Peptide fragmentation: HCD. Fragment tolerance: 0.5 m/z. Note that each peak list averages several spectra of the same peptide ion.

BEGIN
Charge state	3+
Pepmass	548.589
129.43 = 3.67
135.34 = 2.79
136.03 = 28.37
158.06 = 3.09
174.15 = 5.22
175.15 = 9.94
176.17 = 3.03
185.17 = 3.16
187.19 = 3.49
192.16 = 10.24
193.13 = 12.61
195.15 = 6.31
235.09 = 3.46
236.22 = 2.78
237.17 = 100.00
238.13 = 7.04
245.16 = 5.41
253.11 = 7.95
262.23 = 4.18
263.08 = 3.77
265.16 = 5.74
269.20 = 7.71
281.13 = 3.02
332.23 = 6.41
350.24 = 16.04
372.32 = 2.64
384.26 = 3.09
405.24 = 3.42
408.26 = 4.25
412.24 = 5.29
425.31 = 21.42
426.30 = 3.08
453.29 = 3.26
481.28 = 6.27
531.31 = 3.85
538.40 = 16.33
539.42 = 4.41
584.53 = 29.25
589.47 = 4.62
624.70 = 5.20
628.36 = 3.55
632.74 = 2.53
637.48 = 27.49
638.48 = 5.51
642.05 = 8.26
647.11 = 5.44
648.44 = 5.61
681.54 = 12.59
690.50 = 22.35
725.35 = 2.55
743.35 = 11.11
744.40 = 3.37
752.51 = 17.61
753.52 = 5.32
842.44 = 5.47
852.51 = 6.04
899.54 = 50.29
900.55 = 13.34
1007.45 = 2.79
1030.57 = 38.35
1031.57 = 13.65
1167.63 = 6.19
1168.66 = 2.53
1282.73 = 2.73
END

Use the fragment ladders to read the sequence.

The precursor m/z of 548.589 at charge 3+ translates to a neutral mass of 1642.745 Da.

y-ion ladder, read starting at the C-terminus, from H2O plus a proton (19.018):
y1 175.15: +156.13 = R
y2 262.23: +87.08 = S
y3 425.31: +163.08 = Y
y4 538.40: +113.09 = L/I
y5 637.48: +99.08 = V
y6 752.51: +115.03 = D
y7 899.54: +147.03 = F
y8 1030.57: +131.03 = M
y9 1167.63: +137.06 = H
y10 1282.73: +115.10 = D
End of the y ladder to MH+: 361.02 = residues left unassigned

b ladder, starting at 1.007 for a proton, read from the N-terminus:
b2 265.16: +264.15 = a mass that would fit T + Y
b ion 1007.45: +742.29 = residues left unassigned

Across the two ladders, b 265.16 to the complement of y 1282.73: 96.87 = P

Reading, N- to C-terminus: <gap 264.15>PDHMFDVLYSR (unresolved stretches are given as masses). Mass does not tell L from I, so L stands for either.

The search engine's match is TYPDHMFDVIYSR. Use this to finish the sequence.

264.15: TY, 264.111 by calculation
Peptide mass: 1642.745 Da (calculated).

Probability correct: 0.99
Labelled peaks: 237.17 -> a2, 899.54 -> y7, 1030.57 -> y8, 584.53 -> y9^2, 136.03 -> Imm-Y, 637.48 -> y5, 690.50 -> y11^2, 425.31 -> y3, 752.51 -> y6, 538.40 -> y4, 1031.57 -> y8 13C, 900.55 -> y7 13C, 681.54 -> y11-H2O^2, 175.15 -> y1, 642.05 -> y10^2, 1167.63 -> y9, 265.16 -> b2, 638.48 -> y5 13C, 245.16 -> y2-NH3, 753.52 -> y6 13C, 539.42 -> y4 13C, 408.26 -> y3-NH3, 262.23 -> y2, 426.30 -> y3 13C, 1007.45 -> b8, 1282.73 -> y10, 1168.66 -> y9 13C